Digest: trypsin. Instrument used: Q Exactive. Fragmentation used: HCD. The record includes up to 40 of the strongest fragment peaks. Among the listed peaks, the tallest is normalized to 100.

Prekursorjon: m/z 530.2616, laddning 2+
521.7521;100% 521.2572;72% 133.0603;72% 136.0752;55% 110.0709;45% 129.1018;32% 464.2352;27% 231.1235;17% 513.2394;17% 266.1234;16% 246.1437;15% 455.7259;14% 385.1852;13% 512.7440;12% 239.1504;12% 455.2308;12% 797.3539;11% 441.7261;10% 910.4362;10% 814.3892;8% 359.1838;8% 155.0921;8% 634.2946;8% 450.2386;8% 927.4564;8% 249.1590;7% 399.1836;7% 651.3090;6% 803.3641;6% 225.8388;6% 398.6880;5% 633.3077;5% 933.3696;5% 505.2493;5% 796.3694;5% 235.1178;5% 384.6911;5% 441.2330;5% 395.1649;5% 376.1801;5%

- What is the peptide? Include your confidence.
  1. QKHQEYLN (highly likely, 95%)

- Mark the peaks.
  110.07	imm. H
133.06	y1
136.08	imm. Y
239.15	b2-H2O
246.14	y2
266.12	internal HQ
395.16	internal HQE
398.69	b6-H2O(2+)
399.18	b6-NH3(2+)
455.23	b7-H2O(2+)
455.73	b7-NH3(2+)
464.24	b7(2+)
505.25	b4-NH3
521.26	prec-H2O(2+)
521.75	prec-NH3(2+)
633.31	b5-H2O
634.29	b5-NH3
796.37	b6-H2O
797.35	b6-NH3
803.36	y6
814.39	b6
910.44	b7-NH3
927.46	b7

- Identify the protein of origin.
  SWI/SNF-related matrix-associated actin-dependent regulator of chromatin subfamily A member 2 (SMARCA2, P51531), residues 446 to 453 (other genes whose proteins hold it: 1).

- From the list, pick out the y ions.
  y1, y2 and y6.

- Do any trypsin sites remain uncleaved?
  No cut occurred after K2, so the count is 1.